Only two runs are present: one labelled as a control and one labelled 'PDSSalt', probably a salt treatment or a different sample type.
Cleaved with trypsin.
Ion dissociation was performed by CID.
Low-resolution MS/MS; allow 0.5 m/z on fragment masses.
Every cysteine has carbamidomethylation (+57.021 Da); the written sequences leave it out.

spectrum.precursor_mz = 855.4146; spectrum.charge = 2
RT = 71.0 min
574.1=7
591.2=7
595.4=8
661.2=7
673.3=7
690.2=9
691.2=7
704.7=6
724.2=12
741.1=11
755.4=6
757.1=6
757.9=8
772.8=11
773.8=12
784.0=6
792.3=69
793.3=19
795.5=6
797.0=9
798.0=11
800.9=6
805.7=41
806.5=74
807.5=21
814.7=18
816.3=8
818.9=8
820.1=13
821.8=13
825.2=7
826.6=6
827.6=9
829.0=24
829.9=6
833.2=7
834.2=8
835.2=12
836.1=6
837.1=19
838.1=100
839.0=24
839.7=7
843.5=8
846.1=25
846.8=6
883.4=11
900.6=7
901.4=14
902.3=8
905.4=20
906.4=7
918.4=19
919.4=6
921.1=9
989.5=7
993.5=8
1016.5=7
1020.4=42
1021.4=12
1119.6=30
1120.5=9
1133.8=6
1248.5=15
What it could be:
1) FSNLEVDLPAM[Oxidation]MAQK	tentative
2) FSNLEVDLPAMM[Oxidation]AQK	tentative
Precursor neutral mass: 1708.815 Da
Fragment assignments (top candidate): 591.2 [b5], 673.3 [b6-NH3], 690.2 [b6], 792.3 [y7], 793.3 [y7 iso1], 901.4 [b8-NH3], 902.3 [b8-NH3 iso1], 905.4 [y8], 906.4 [y8 iso1], 918.4 [b8], 919.4 [b8 iso1], 1020.4 [y9], 1021.4 [y9 iso1], 1119.6 [y10], 1120.5 [y10 iso1], 1248.5 [y11]